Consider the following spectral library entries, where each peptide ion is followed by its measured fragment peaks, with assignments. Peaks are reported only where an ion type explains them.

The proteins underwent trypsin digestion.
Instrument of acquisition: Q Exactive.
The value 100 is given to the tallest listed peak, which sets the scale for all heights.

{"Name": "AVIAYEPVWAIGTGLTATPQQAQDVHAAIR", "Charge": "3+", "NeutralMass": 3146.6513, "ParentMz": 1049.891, "mass_to_charge": [226.119,235.107,242.150,258.124,284.197,288.202,293.113,327.239,348.192,354.176,355.235,359.239,364.149,383.207,430.279,454.244,477.235,490.304,518.297,567.333,624.350,647.340,666.402,717.875,764.404,781.438,888.973,909.490,968.008,980.528,1024.549,1025.044,1108.581,1153.105,1242.161,1251.172,1315.687,1316.676,1333.696,1397.232,1434.749,1505.777,1506.782,1606.830,1719.927,1776.913,1877.971,1917.992,1935.006,2048.105,2119.146], "y": [3,13,7,6,46,7,10,7,8,3,33,12,16,18,11,38,7,3,9,38,6,8,35,5,7,10,3,14,11,20,3,6,10,8,3,17,5,7,100,3,31,19,21,28,7,16,8,3,36,12,6], "assignment": ["int. PQ","int. AY","int. AIG","int. WA","b3","y2","int. YE","a4","int. IAY","int. PQQ","b4","y3","int. AYE","int. PVW","y4","int. PVWA","int. IAYE","a5","b5","y5","int. PVWAIG","b6","y6","y13++","y7-NH3","y7","y17++","y8","y19++","y9","y20++","y20++ iso1","y10","y22++","y24-H2O++","y24++","y25++","y12-NH3","y12","y26++","y13","y14","y14 iso1","y15","y16","y17","y18","y19-NH3","y19","y20","y21"]}
Match confidence: very strong

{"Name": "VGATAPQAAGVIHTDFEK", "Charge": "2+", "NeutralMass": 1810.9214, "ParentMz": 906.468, "mass_to_charge": [129.102,130.086,147.113,155.081,157.097,173.092,185.165,198.123,200.139,212.102,213.159,226.118,228.134,230.113,251.149,258.144,276.156,297.155,299.172,301.150,311.170,329.181,368.192,372.223,382.208,400.218,423.224,524.280,538.249,639.298,649.825,706.860,742.377,758.342,776.353,889.440,897.960,1027.514,1045.531,1098.556,1116.569,1169.588,1173.626,1187.601,1298.650,1315.668,1394.698,1412.714,1483.759], "y": [10,4,8,3,10,7,5,7,2,19,5,31,13,9,2,5,3,20,4,29,26,15,10,10,21,11,10,10,7,16,5,47,3,8,30,21,6,2,29,2,24,3,2,31,8,6,12,100,8], "assignment": ["a2","y1-NH3","y1","int. AT-H2O","b2","int. AT","int. VI-CO","int. PQ-CO","a3","int. GAT-H2O","int. VI","int. PQ","b3","int. GAT","int. IH","y2-H2O","y2","int. APQ","int. AAGV","int. GATA","b4-H2O","b4","int. APQA","a5","b5-H2O","b5","y3","int. PQAAGV","y4","y5","y12-NH3++","y13++","y14++","y6-H2O","y6","y7","parent-NH3++","y9-H2O","y9","y10-H2O","y10","y11-H2O","b13","y11","y12-NH3","y12","y13-H2O","y13","y14"]}
Match confidence: very strong